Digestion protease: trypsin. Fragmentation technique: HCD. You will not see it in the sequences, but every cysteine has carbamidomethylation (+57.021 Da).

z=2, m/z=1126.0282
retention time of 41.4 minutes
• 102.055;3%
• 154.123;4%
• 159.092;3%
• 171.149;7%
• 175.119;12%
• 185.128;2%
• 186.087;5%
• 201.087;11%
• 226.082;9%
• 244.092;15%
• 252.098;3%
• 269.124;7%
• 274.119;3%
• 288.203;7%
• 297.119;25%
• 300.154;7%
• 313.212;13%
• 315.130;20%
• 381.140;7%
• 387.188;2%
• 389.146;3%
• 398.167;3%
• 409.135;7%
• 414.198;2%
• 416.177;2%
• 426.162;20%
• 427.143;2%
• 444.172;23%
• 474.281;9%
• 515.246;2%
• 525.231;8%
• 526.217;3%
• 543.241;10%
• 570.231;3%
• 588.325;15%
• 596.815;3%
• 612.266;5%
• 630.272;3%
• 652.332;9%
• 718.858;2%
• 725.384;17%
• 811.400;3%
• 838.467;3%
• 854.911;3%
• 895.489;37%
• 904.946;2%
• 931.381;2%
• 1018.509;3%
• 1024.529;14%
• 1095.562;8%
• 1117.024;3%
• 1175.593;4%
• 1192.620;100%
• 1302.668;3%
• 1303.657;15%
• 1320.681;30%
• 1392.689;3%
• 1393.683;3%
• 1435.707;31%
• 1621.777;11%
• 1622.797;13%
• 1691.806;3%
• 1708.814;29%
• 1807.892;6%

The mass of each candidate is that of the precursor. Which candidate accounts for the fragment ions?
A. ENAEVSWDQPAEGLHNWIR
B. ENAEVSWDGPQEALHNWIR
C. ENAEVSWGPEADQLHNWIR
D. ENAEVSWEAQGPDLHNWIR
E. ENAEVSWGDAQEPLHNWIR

Candidate A, ENAEVSWDQPAEGLHNWIR.

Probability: 99%
Explained peaks: a(1) at 102.06, Imm-W at 159.09, y(1) at 175.12, internal-NA at 186.09, internal-AE at 201.09, b(2)-18 at 226.08, b(2) at 244.09, internal-SW at 274.12, y(2) at 288.20, b(3)-18 at 297.12, internal-AEV at 300.15, b(3) at 315.13, internal-AEVS at 387.19, internal-SWD at 389.15, internal-NAEV at 414.20, a(4) at 416.18, b(4)-18 at 426.16, b(4)-17 at 427.14, b(4) at 444.17, y(3) at 474.28, a(5) at 515.25, b(5)-18 at 525.23, b(5)-17 at 526.22, b(5) at 543.24, y(4) at 588.33, y(10)^2 at 596.82, b(6)-18 at 612.27, b(6) at 630.27, y(11)-17^2 at 652.33, y(5) at 725.38, y(13)^2 at 811.40, y(6) at 838.47, y(14)^2 at 854.91, y(7) at 895.49, b(8) at 931.38, y(8) at 1024.53, y(9) at 1095.56, precursor-18^2 at 1117.02, y(10)-17 at 1175.59, y(10) at 1192.62, y(11)-18 at 1302.67, y(11)-17 at 1303.66, y(11) at 1320.68, y(12) at 1435.71, y(13) at 1621.78, y(14)-17 at 1691.81, y(14) at 1708.81, y(15) at 1807.89